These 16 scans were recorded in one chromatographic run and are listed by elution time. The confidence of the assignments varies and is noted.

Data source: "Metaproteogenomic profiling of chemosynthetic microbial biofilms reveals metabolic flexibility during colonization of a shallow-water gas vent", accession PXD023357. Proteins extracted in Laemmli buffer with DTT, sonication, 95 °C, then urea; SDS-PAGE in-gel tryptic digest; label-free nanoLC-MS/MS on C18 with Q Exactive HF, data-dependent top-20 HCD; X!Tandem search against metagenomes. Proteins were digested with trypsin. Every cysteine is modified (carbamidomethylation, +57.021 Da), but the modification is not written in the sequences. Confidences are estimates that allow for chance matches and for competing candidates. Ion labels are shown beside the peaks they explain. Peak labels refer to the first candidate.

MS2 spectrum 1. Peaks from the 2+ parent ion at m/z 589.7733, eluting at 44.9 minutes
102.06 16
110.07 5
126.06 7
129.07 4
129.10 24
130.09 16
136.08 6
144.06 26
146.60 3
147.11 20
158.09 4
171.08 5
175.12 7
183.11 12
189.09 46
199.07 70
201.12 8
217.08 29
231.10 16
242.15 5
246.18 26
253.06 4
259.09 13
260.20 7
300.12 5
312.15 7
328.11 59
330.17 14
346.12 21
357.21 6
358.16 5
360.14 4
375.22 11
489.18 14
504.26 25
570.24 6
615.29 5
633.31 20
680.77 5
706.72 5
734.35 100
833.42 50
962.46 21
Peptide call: no confident match
Measured neutral mass: 1177.532 Da

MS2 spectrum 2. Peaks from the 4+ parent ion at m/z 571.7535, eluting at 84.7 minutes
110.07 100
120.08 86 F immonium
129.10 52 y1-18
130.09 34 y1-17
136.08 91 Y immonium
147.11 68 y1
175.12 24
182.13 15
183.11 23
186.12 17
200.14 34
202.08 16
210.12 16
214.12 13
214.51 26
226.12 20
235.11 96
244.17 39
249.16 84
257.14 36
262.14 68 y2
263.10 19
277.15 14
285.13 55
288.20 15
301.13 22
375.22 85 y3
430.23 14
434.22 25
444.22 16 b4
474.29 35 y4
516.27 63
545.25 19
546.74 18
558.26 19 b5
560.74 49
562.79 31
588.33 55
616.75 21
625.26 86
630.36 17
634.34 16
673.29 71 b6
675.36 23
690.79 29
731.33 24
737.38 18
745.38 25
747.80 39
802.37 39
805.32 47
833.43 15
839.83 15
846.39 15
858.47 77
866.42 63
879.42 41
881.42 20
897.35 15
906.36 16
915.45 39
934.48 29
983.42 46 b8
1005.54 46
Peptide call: TREGNDFYYEMEESGVLDK picked at isotope +2
Match probability: 0.90
PTMs: none; Formula: C98H144N24O37S; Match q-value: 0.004; Measured neutral mass: 2282.985 Da (M+2 peak); Residues whose order the peaks leave open: T1-G4, F7-Y8, Y9-G15

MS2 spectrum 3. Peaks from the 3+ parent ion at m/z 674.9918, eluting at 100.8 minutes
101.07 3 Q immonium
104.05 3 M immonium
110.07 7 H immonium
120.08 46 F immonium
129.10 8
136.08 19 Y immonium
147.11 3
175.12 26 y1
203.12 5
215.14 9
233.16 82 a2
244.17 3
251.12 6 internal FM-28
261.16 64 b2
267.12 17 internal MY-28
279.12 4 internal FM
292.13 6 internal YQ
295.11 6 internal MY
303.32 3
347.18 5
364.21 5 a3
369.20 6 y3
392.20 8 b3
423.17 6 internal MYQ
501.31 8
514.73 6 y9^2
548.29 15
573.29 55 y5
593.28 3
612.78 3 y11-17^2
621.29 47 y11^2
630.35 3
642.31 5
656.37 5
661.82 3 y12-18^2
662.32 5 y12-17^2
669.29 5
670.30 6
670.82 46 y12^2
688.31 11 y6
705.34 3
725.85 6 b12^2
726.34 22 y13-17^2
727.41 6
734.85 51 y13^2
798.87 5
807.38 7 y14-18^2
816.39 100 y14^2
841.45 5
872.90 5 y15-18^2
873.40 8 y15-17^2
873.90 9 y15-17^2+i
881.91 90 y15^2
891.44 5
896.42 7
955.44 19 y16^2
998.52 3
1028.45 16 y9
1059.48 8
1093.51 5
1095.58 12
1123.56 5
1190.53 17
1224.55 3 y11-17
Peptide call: LFMYQVGRPNEN(deam)GFGHR
Match probability: 0.99
PTMs: deamidation on N12; Formula: C90H131N27O25S; Measured neutral mass: 2021.954 Da; Residues whose order the peaks leave open: G7-R8, P9-E11, G13-F14, G15-H16

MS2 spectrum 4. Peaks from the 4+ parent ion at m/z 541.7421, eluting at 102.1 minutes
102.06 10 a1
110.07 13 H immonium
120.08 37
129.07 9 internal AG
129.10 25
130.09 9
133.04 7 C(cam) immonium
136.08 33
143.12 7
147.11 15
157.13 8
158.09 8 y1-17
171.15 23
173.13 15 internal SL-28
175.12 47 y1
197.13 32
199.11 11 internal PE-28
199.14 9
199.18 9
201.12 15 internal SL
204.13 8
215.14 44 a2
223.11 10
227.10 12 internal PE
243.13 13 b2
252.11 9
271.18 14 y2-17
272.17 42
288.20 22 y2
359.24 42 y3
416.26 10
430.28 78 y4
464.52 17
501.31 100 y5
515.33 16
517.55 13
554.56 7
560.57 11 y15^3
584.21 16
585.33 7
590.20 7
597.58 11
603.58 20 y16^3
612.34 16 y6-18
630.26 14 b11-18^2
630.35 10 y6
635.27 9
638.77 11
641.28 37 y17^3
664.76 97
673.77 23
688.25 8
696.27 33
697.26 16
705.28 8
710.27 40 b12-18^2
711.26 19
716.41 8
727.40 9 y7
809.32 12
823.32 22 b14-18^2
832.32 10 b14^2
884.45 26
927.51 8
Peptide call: EILEEHSLCAGCPEAAALR plus a calcium ion in place of two protons (+37.947 Da), site not determined
Match probability: 0.90
Measured neutral mass: 2162.939 Da

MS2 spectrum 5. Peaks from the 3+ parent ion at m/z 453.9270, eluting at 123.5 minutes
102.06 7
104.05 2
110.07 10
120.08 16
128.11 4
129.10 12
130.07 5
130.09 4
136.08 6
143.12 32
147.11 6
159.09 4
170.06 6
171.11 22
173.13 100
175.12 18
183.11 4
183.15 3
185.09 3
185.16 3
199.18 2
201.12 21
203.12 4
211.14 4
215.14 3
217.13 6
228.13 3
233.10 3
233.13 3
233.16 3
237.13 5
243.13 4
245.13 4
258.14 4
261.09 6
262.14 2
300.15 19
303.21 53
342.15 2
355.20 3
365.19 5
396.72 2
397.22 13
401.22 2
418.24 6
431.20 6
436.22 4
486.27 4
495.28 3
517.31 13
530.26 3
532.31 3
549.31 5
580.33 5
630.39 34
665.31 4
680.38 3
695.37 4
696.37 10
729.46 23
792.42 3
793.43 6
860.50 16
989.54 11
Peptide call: unknown
Measured neutral mass: 1358.759 Da

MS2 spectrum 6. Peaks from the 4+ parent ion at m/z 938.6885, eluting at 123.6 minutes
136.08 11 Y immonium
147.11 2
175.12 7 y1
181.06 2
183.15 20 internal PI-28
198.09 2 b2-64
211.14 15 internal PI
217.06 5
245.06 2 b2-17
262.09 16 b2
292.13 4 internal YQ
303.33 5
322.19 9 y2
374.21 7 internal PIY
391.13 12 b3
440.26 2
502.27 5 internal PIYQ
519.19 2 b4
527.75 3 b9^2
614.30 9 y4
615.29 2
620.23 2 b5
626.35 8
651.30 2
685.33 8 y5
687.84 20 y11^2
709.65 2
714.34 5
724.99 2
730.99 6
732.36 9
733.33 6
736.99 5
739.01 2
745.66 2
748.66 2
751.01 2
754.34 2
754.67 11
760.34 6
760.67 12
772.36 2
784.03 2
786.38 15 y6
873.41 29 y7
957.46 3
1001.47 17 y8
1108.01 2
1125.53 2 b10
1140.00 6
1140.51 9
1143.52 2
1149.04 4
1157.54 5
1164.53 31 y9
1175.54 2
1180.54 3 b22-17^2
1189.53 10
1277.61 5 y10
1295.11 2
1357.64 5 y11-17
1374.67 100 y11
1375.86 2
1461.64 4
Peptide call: M(ox)NEQTLAIHAGYEKDAQ(deam)GTMAVPIYQSTAYEFR picked at isotope +1
Match probability: 0.65
Next best: M(ox)NEQTLAIHAGYEKDAQGTMAVPIYQSTAYEFR picked at isotope +2 (0.25)
A deamidated peptide is hard to tell from a heavier isotope of the unmodified one.
Measured neutral mass: 3750.725 Da (M+1 peak)

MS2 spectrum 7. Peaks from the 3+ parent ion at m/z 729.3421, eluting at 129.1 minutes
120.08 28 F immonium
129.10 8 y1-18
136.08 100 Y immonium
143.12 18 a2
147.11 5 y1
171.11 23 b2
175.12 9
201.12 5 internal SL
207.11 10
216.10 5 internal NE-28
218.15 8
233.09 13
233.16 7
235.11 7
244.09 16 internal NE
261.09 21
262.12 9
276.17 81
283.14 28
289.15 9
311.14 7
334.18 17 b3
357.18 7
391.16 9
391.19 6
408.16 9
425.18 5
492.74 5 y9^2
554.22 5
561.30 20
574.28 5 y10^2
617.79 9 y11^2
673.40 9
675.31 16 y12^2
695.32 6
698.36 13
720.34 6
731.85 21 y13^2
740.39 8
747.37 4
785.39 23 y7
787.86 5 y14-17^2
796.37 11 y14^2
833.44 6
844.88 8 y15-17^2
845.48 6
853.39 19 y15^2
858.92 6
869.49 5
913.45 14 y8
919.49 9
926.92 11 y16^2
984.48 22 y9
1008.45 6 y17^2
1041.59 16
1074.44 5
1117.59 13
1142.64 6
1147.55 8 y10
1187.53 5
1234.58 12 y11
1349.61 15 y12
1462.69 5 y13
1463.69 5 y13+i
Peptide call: VAYFNELDSYAQAHSLDS(fo)K
Match probability: 0.45
Next best: VAYFNELDSYAQAHS(fo)LDSK (0.40)
Positional isomers that this scan does not fully resolve.
Measured neutral mass: 2185.004 Da

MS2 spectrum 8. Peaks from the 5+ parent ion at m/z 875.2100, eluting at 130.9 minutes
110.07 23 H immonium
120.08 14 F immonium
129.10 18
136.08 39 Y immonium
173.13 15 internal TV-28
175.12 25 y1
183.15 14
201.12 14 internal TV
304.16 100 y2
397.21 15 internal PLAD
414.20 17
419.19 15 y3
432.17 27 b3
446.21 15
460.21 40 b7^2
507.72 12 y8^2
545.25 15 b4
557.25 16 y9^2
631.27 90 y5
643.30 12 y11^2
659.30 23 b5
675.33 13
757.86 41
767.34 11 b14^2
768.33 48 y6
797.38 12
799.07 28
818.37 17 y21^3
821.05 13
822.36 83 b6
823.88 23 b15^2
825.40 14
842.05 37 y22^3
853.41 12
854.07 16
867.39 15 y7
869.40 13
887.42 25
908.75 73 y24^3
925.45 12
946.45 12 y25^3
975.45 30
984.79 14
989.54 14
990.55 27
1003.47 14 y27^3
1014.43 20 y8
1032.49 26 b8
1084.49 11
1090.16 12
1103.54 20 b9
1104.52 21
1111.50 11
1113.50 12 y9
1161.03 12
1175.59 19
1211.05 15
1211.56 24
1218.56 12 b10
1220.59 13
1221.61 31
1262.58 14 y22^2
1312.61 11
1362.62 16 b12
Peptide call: MYHINYPLADGSGNITVATTRPETYFGDTAVM(ox)VHPDDER picked at isotope +2
Match probability: 0.99
PTMs: oxidation on M32; Formula: C190H285N51O64S2; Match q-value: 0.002; Measured neutral mass: 4371.014 Da (M+2 peak); Residues whose order the peaks leave open: M1-H3, G11-S12, G13-N14, T16-V17, T19-D28, T29-A30, P35-D36

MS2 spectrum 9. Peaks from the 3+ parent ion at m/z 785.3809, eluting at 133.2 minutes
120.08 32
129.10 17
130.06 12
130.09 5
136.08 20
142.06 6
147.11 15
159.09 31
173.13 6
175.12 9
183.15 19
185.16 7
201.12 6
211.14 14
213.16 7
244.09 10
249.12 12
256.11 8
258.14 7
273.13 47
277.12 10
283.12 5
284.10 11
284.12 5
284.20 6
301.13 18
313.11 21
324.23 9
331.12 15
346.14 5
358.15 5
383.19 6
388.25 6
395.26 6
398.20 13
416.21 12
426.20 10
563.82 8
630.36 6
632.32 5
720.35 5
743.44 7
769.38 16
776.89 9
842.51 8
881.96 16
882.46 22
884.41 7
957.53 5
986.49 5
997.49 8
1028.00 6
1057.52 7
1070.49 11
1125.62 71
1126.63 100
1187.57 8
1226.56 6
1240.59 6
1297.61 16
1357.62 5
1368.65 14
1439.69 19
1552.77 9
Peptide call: no reliable match
Measured neutral mass: 2353.121 Da

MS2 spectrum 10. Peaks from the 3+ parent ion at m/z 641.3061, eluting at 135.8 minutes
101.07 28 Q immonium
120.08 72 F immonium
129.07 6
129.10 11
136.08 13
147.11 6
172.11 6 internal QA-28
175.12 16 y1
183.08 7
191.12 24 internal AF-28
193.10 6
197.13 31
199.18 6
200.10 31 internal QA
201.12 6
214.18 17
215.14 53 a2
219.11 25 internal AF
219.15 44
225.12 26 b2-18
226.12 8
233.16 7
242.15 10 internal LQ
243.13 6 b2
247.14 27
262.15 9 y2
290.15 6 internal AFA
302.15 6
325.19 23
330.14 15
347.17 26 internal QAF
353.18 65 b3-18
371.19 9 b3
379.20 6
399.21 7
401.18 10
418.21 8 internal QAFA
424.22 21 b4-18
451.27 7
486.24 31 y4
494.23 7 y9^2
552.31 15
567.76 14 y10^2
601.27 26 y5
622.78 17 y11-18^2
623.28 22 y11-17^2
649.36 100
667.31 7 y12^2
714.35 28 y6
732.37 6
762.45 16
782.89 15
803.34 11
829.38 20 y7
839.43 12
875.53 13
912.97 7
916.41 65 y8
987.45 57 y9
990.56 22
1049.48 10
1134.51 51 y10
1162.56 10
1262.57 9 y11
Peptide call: ELQAFAQFASDLDAH(ox)SR
Match probability: 0.50
Measured neutral mass: 1920.896 Da

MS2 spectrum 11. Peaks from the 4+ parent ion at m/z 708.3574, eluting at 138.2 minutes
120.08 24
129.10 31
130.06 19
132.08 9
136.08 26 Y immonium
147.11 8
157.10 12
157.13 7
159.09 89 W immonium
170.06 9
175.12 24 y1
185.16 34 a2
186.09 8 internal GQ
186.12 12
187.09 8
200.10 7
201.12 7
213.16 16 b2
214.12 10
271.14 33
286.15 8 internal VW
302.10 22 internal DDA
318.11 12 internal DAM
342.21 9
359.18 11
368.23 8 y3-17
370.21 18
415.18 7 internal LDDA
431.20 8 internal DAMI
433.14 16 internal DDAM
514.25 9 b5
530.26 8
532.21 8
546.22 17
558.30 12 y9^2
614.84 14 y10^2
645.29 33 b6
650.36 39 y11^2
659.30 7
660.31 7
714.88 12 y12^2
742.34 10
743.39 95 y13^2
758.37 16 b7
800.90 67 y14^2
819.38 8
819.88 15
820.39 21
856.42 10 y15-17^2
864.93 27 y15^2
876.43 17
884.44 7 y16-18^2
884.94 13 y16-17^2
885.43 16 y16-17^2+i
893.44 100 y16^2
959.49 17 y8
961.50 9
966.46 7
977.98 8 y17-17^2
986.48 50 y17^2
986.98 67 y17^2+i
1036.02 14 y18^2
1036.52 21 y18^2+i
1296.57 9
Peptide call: VLDDAMIVWGQN(deam)GEALRPEQGYPIR picked at isotope +2
Match probability: 0.90
PTMs: deamidation on N12; Formula: C125H194N34O39S; Measured neutral mass: 2829.400 Da (M+2 peak); Residues whose order the peaks leave open: V1-L2, D3-A5, P18-I24

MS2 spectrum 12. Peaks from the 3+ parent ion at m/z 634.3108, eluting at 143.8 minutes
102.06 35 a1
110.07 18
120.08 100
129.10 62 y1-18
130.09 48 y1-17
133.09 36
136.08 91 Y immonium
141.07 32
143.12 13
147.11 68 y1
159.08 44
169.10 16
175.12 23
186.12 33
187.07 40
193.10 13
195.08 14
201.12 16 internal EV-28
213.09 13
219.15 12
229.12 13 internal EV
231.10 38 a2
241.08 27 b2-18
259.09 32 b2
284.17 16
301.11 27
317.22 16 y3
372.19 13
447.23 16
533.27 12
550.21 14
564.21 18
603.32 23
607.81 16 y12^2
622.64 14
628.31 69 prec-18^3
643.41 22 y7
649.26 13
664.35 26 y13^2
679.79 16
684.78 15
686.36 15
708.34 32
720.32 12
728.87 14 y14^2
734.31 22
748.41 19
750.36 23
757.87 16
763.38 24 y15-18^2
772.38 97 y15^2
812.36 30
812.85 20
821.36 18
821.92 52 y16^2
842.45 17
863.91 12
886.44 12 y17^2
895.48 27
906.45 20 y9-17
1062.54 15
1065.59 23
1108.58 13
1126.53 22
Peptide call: EEVSEIYAGEIGAVVGLK and a calcium ion in place of two protons (+37.947 Da), position not fixed by the fragments
Match probability: 0.90
Measured neutral mass: 1899.911 Da

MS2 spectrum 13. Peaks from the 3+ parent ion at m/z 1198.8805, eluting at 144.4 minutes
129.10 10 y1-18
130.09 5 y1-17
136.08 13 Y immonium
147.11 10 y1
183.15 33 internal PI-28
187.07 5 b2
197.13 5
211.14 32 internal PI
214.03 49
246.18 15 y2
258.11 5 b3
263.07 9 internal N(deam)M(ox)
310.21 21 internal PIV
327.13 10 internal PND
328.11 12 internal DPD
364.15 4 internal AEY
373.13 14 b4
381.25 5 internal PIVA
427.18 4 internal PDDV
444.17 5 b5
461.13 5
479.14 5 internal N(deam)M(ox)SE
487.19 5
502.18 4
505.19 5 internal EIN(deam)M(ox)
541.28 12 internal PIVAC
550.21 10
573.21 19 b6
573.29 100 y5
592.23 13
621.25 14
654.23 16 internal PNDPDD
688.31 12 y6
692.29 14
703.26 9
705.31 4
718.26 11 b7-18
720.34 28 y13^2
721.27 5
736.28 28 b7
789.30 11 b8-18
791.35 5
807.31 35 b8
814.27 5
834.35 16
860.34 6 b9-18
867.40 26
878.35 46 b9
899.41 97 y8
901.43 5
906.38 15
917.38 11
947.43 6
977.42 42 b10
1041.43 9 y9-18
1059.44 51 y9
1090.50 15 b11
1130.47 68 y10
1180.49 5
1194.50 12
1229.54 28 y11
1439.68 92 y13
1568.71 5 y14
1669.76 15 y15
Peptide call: ADADAEYAAVIEIN(deam)M(ox)SEITEPIVACPNDPDDVK picked at isotope +2
Match probability: 0.85
PTMs: deamidation on N14 and oxidation on M15; Formula: C152H238N36O60S2; Measured neutral mass: 3593.620 Da (M+2 peak); Residues whose order the peaks leave open: A1-D2, E12-I18, P21-I22, P26-N27, P29-D31

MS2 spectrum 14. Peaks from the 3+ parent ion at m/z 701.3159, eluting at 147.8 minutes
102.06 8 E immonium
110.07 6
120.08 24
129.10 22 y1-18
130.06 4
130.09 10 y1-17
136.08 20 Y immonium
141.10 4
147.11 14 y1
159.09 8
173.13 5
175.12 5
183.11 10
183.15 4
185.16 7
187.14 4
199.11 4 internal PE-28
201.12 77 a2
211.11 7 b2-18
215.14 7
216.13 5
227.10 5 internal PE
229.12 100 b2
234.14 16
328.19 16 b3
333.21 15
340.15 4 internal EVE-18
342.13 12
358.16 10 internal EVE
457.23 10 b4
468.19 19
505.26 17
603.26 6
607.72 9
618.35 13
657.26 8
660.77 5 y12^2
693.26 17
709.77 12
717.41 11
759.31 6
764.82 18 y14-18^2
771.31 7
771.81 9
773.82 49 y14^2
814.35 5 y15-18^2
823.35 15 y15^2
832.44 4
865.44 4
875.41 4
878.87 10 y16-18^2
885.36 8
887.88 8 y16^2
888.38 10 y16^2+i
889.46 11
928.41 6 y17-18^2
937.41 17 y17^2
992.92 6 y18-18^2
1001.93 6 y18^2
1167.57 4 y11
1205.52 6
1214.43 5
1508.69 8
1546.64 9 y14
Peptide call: VEVEVPEDYMGDVIGDVAK and a calcium ion in place of two protons (+37.947 Da), position not fixed by the fragments
Match probability: 0.40
Measured neutral mass: 2100.926 Da

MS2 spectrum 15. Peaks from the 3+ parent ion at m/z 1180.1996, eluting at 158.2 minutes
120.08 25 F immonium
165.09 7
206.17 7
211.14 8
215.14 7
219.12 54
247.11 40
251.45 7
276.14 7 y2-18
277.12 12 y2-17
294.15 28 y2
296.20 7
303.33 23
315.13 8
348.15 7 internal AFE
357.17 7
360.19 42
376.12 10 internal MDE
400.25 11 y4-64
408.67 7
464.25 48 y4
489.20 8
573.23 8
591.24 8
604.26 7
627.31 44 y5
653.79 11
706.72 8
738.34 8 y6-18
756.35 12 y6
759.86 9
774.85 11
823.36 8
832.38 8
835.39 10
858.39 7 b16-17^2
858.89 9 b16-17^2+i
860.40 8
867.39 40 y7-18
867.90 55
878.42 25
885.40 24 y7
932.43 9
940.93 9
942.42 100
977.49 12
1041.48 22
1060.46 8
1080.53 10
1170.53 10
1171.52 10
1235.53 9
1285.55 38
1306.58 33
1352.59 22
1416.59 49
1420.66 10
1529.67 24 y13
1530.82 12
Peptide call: MVIEEGTSKEEAIEN(deam)AFEVMDEVAEEYGLM(ox)K picked at isotope +1
Match probability: 0.60
Measured neutral mass: 3537.577 Da (M+1 peak)

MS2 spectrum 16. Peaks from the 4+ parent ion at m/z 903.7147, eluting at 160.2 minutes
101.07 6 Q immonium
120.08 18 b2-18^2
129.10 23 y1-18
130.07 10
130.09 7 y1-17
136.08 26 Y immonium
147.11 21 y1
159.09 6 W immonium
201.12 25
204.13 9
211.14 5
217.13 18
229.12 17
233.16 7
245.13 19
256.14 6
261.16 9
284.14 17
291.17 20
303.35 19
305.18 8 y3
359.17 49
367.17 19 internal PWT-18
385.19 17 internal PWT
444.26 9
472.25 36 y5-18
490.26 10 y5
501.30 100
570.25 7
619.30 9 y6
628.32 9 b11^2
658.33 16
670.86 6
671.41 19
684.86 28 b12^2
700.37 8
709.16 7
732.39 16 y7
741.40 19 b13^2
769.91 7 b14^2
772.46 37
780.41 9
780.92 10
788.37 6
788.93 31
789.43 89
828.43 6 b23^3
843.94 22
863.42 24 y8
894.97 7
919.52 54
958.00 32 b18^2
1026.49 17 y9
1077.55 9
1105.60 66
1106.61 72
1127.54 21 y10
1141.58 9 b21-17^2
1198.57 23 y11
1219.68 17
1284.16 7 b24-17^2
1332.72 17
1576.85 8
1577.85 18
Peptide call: KQLDERGDEIALIGFTGAPWTLATYMIEGQGTK picked at isotope +2
Match probability: 0.90
PTMs: none; Formula: C161H253N41O51S; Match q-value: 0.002; Measured neutral mass: 3610.830 Da (M+2 peak); Residues whose order the peaks leave open: K1-A11, F15-A18, P19-L22, G29-Q30, G31-T32